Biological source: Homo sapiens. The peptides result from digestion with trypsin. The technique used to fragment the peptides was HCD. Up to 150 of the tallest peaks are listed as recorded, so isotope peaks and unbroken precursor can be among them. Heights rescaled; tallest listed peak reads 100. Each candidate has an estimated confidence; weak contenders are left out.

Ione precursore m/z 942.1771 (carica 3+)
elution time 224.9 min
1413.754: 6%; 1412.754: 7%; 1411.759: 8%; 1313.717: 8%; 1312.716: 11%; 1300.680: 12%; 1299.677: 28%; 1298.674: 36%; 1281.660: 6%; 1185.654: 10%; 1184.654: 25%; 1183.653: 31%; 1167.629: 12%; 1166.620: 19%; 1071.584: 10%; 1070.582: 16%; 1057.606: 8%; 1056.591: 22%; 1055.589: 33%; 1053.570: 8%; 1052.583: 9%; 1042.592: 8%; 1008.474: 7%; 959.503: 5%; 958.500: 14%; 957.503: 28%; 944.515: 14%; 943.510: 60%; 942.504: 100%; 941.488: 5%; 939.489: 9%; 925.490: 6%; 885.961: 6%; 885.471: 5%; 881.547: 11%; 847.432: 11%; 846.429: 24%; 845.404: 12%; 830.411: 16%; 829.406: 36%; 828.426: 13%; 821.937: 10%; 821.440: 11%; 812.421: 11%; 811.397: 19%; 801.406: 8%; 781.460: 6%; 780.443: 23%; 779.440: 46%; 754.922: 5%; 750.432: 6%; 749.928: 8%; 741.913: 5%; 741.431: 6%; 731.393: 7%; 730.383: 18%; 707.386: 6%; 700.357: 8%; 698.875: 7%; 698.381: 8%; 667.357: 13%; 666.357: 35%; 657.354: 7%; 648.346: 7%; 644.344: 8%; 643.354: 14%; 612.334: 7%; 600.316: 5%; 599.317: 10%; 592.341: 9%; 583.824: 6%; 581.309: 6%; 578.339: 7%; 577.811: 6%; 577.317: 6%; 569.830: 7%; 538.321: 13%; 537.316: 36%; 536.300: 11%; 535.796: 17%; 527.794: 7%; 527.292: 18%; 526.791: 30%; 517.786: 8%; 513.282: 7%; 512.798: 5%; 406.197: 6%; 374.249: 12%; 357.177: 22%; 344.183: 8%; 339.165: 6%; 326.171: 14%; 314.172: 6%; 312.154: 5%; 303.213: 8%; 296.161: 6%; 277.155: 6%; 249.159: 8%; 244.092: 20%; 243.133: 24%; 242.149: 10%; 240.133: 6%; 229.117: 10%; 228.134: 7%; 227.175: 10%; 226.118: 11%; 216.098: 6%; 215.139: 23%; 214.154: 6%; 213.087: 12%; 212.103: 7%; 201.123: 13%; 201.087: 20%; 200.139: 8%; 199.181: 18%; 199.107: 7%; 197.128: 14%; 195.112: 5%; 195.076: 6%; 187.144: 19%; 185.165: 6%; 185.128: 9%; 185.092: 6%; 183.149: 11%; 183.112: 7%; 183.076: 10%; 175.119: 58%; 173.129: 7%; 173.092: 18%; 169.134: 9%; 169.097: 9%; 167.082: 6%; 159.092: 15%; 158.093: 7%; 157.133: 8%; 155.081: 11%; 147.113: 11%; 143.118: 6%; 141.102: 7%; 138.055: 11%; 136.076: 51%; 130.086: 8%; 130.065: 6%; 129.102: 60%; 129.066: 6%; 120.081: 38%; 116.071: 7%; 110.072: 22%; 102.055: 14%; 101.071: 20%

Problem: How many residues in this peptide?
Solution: It has 23 residues.

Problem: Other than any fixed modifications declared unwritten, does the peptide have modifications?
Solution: No.

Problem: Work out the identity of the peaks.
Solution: imm(Q) at 101.071; a1 at 102.055; imm(Y) at 136.076; internal AL-CO at 157.133; y1-NH3 at 158.093; a2 at 173.092; y1 at 175.119; b2-H2O at 183.076; internal AL at 185.128; internal TI-CO at 187.144; internal TI-H2O at 197.128; internal LL-CO at 199.181; internal AK at 200.139; b2 at 201.087; internal ID-CO at 201.123; internal QL-CO at 214.154; internal TI at 215.139; internal DQ-CO at 216.098; internal LL at 227.175; internal ID at 229.117; internal QL at 242.149; internal LE at 243.133; internal DQ at 244.092; internal LY-CO at 249.159; internal LY at 277.155; b3-H2O at 296.161; y2 at 303.213; b3 at 314.172; internal LET-H2O at 326.171; internal LET at 344.183; internal IDQ at 357.177; y3 at 374.249; b7-H2O²⁺ at 406.197; b9-H2O²⁺ at 526.791; b9-H2O²⁺ 13C at 527.292; b9-H2O²⁺ 13C2 at 527.794; b9²⁺ at 535.796; b9²⁺ 13C at 536.300; y4 at 537.316; y4 13C at 538.321; b5-H2O at 581.309; b10-NH3²⁺ at 583.824; b10²⁺ at 592.341; b5 at 599.317; b5 13C at 600.316; y5-H2O at 648.346; y5 at 666.357; y5 13C at 667.357; b12-H2O²⁺ at 698.381; b6 at 700.357; b12²⁺ at 707.386; b13-H2O²⁺ at 754.922; y6 at 779.440; y6 13C at 780.443; a7 at 801.406; b7-H2O at 811.397; b14²⁺ at 821.440; b14²⁺ 13C at 821.937; b7 at 829.406; b7 13C at 830.411; b15²⁺ at 885.471; y7-NH3 at 925.490; b8-H2O at 939.489; b8 at 957.503; b8 13C at 958.500; b8 13C2 at 959.503; a9 at 1042.592; b9-H2O at 1052.583; b9-NH3 at 1053.570; y8 at 1055.589; y8 13C at 1056.591; b9 at 1070.582; b9 13C at 1071.584; b10 at 1183.653; b10 13C at 1184.654; b10 13C2 at 1185.654; y10-NH3 at 1281.660; y10 at 1298.674; y10 13C at 1299.677; y10 13C2 at 1300.680; b11 at 1312.716; b11 13C at 1313.717; y11 at 1411.759; precursor²⁺ at 1412.754

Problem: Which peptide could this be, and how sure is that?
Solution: EALERTEKLLETIDQLYLEYAKR
Assignment confidence: 99%
Runners-up: -

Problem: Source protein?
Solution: Alpha-actinin-1 (ACTN1, P12814), residues 495 to 517.